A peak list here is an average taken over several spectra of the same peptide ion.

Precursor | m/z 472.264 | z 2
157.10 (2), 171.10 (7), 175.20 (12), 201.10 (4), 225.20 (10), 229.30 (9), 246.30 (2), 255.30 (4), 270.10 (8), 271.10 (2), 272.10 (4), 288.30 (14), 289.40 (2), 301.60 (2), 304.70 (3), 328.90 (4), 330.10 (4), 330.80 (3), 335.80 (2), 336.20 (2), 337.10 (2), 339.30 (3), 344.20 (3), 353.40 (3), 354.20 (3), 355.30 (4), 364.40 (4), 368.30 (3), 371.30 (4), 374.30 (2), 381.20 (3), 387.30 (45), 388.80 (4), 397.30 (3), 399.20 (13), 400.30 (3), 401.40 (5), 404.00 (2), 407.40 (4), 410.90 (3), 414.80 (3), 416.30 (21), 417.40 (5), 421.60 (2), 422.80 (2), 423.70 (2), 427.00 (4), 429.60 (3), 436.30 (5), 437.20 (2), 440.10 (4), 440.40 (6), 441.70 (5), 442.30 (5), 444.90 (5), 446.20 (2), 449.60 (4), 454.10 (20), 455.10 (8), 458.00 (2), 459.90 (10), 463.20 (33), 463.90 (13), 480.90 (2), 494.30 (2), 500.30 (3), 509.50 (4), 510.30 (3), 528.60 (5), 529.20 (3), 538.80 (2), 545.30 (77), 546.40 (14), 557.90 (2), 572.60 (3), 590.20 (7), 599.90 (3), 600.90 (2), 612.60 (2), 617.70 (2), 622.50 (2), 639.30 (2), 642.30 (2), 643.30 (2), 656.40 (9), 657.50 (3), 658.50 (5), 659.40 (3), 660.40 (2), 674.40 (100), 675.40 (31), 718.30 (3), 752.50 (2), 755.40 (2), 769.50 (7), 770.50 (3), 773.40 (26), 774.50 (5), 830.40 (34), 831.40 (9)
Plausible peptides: {"LGVEEQIR": "high, 99%"}
Molecular formula: C40H70N12O14; Monoisotopic mass: 942.5134 Da; Matched intensity: 62%; From protein: Pre-mRNA-splicing factor brr2 (brr2, Q9UT24); Protein's organism: Schizosaccharomyces pombe; Order not fixed by the main ion series: none
Matched peaks: 171.10: b2; 175.20: y1; 288.30: y2; 381.20: b4-H2O; 387.30: y6^2; 399.20: b4; 400.30: b4 M+1; 416.30: y3; 417.40: y3 M+1; 463.20: precursor-H2O^2; 545.30: y4; 546.40: y4 M+1; 656.40: b6 or y5-H2O; 674.40: y5; 675.40: y5 M+1; 755.40: y6-H2O; 769.50: b7; 770.50: b7 M+1; 773.40: y6; 774.50: y6 M+1; 830.40: y7; 831.40: y7 M+1

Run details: Biological source: Schizosaccharomyces pombe. Fragmentation used: CID. The fragment scans are low resolution (about ±0.5 m/z).